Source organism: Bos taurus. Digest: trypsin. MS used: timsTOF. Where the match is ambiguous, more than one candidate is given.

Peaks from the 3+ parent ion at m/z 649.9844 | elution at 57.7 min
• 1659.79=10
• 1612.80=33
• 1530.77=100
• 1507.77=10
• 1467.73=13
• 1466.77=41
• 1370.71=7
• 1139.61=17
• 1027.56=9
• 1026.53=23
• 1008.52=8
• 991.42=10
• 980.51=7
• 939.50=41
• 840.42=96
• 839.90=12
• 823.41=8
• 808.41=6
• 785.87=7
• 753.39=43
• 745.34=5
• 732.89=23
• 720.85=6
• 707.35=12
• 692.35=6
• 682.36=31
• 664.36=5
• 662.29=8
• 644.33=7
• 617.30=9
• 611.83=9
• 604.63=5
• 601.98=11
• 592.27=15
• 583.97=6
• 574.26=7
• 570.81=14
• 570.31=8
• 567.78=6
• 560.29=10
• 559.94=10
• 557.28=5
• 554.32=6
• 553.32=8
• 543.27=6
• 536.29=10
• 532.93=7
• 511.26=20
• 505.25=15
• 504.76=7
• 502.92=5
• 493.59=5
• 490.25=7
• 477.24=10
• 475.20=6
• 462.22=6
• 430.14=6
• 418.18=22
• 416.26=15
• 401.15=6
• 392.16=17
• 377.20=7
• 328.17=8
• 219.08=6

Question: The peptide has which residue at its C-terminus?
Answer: R, arginine.

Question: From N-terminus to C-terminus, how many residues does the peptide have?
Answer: Residue count: 17.

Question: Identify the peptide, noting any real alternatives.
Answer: NGVM[Oxidation]PFM[Oxidation]LSVSAEHLQR
Est. probability: 99%
Lower-ranked matches: none found

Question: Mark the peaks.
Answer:
  416.26 y3+
  553.32 y4+
  682.36 y5+
  753.39 y6+
  377.20 y6++
  840.42 y7+
  939.50 y8+
  1026.53 y9+
  1139.61 y10+
  570.31 y10++
  1530.77 y13+
  418.18 b4+
  662.29 b6+
  536.29 y4-NH3+
  664.36 y5-H2O+
  823.41 y7-NH3+
  1008.52 y9-H2O+
  504.76 y9-H2O++
  505.25 y9-NH3++
  1466.77 y13-CH4SO+
  1659.79 y14-H2O+
  401.15 b4-NH3+
  991.42 b9-H2O+
  392.16 internal-M[Oxidation]PF
  592.27 internal-PFM[Oxidation]LS

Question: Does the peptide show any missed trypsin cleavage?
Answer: No site was missed.

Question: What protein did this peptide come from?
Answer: NLR family pyrin domain containing 8 (NLRP8, E1BL33), residues 40 to 56.